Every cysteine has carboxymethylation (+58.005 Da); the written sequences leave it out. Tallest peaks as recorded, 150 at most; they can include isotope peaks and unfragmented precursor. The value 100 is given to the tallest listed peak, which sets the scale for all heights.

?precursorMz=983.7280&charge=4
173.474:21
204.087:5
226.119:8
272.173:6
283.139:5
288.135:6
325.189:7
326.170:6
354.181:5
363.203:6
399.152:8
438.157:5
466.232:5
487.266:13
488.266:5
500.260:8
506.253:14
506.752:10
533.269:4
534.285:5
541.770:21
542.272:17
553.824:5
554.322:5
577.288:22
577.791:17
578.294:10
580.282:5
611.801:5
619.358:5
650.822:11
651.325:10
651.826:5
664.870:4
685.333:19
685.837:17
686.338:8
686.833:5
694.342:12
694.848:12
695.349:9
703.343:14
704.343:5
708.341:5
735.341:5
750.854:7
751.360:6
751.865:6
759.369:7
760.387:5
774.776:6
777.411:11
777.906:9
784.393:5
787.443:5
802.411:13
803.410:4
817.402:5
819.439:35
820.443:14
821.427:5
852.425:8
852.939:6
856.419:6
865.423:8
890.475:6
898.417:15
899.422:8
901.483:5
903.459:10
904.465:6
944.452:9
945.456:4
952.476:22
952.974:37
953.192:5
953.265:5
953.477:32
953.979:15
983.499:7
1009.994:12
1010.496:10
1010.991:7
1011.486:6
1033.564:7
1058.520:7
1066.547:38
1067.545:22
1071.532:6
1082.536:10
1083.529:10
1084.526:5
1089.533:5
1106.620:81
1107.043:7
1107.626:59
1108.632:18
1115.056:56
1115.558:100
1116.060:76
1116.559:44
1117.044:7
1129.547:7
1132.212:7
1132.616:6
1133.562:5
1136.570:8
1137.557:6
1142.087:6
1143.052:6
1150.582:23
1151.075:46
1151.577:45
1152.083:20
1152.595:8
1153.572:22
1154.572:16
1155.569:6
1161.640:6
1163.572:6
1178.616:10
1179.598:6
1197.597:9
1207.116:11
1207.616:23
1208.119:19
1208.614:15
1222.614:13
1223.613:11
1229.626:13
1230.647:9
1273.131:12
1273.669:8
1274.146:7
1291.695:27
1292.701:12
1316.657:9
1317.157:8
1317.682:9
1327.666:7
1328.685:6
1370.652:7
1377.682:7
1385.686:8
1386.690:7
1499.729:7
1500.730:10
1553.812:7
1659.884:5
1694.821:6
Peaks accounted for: y2 +PR at 272.173, y4 +QS at 487.266, y6 +TD at 703.343, y7 +V at 802.411, y8 +T at 903.459, y11 +GVY at 1222.614, y12 +Y at 1385.686, y13++ +N(+0.98) at 750.854, y17++ at 952.974, y20++ +PLD at 1115.558, y21++ +A at 1151.075, y22++ +L at 1207.616, y23++ +M at 1273.131, y24++ +S at 1316.657, b5 at 500.260, b9 at 898.417, b10++ +L at 506.253, b11 +A at 1082.536, b11++ at 541.770, b12 +A at 1153.572, b12++ at 577.288, b13++ +F at 650.822, b14++ +S at 694.342, y6-H2O at 685.333, y7-H2O at 784.393, y17-NH3++ at 944.452, y19-NH3++ at 1058.520, y20-NH3++ at 1107.043, PPPA internal at 363.203, PADD internal at 399.152, y4 isotope at 488.266, b10++ isotope at 506.752, b11++ isotope at 542.272, b12++ isotope at 577.791, b12++ 2nd isotope at 578.294, b13++ isotope at 651.325, b13++ 2nd isotope at 651.826, y6-H2O isotope at 686.338, b14++ isotope at 694.848, b14++ 2nd isotope at 695.349, y6 isotope at 704.343, y13++ isotope at 751.360, y13++ 2nd isotope at 751.865, y7 isotope at 803.410, b9 isotope at 899.422, y8 isotope at 904.465, y17++ isotope at 953.477, y17++ 2nd isotope at 953.979, y20++ isotope at 1116.060, y20++ 2nd isotope at 1116.559, y21++ isotope at 1151.577, y21++ 2nd isotope at 1152.083, b12 isotope at 1154.572, b12 2nd isotope at 1155.569, y22++ isotope at 1208.119, y22++ 2nd isotope at 1208.614, y11 isotope at 1223.613, y24++ isotope at 1317.157, y12 isotope at 1386.690
What it could be: {"HPPPAPADDLAAFSMLAPLDPLGHN(+0.98)YGVYTVTDQSPR": "very low, 15%", "HPPPAPADDLAAFSMLAPLDPLGHNYGVYTVTDQSPR via the M+1 peak": "very low, 10%"}
Neutral mass: 3930.883 Da

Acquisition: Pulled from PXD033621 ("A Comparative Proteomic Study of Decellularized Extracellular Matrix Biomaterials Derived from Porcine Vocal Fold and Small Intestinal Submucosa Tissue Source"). The sample was prepared from Sus scrofa. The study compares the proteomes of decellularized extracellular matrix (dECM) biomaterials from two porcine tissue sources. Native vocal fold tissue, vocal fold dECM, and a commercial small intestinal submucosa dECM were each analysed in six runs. Sample details: material: vocal fold; treatment: decellularized. Digestion was done with trypsin. Tandem mass spectra were obtained on Orbitrap Fusion.